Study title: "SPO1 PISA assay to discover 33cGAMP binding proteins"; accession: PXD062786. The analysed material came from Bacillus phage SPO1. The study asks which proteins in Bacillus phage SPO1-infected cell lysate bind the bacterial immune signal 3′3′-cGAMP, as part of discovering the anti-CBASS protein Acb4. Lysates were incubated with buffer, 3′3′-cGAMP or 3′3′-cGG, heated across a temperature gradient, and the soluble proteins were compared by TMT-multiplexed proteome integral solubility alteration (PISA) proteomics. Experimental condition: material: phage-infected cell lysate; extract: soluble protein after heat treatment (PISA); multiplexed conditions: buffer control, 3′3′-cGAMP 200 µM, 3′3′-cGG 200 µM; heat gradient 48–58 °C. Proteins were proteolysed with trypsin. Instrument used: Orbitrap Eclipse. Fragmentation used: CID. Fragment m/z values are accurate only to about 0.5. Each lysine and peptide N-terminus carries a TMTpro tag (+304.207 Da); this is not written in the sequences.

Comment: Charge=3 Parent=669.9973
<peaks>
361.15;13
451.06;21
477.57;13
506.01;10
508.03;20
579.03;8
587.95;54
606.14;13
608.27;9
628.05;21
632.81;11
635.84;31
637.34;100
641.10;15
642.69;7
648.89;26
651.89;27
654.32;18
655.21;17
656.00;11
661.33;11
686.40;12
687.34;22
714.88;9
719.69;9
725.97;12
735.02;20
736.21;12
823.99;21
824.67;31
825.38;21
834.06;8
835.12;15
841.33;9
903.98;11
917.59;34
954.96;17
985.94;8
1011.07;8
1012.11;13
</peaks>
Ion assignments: y(2) +WR (361.15) | y(3) +M[Oxidation] (508.03) | y(4) +Q (635.84) | b(4) (825.38) | b(6)(2+) +EG (506.01) | b(7)(2+) +Y (587.95) | b(8)(2+) +V (637.34) | b(11)(2+) +VQM[Oxidation] (824.67) | b(12)(2+) +W (917.59)
Candidates, best first:
  EEYVEGYVVQM[Oxidation]WR | almost certain, 99%
PTMs: oxidation on M11
Formula: C85[13C]7H135N19[15N]2O27S
Monoisotopic mass: 2006.9733 Da
Bond coverage: 8 of 12
Organism: Bacillus phage
Residues the ladder does not order: E1-V4, E5-G6